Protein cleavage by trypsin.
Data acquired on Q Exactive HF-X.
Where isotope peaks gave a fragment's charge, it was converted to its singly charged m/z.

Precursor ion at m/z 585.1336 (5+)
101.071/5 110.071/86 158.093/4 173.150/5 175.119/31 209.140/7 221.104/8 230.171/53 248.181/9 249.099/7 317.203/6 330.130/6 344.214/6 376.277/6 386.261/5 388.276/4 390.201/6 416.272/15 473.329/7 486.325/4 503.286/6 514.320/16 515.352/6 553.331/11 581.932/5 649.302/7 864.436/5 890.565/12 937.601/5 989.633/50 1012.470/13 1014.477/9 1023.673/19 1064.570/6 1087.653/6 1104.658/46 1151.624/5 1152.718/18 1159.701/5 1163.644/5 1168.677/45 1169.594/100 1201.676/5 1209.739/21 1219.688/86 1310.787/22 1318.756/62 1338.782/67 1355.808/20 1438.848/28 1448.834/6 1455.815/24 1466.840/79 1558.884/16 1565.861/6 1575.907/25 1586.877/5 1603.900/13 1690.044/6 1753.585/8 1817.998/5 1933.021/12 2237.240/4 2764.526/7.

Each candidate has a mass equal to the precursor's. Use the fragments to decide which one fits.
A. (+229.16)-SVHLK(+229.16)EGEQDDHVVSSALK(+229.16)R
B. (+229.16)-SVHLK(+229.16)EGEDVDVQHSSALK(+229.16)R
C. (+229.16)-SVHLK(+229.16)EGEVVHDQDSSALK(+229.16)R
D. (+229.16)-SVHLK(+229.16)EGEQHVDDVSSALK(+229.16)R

D fits best. b and y ions matched: 13 for A, 10 for B, 9 for C and 18 for D.

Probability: 0.99
Marked peaks:
- y1, 175.119
- y6, 890.565
- y7, 989.633
- y8, 1104.658
- y9, 1219.688
- y10, 1318.756
- y11, 1455.815
- b1, 317.203
- b2, 416.272
- b3, 553.331
- b5, 1023.673
- b6, 1152.718
- b7, 1209.739
- b8, 1338.782
- b9, 1466.840
- b10, 1603.900
- b12, 1817.998
- b13, 1933.021
- y1-NH3, 158.093
- y2-NH3, 515.352
- y9-H2O, 1201.676
- y12-H2O, 1565.861
- b9-H2O, 1448.834
- b10-NH3, 1586.877
- a2, 388.276
- a8, 1310.787
- a9, 1438.848
- a10, 1575.907
- int VDD, 330.130
- Imm-Q, 101.071
- Imm-H, 110.071
- whole tag, 230.171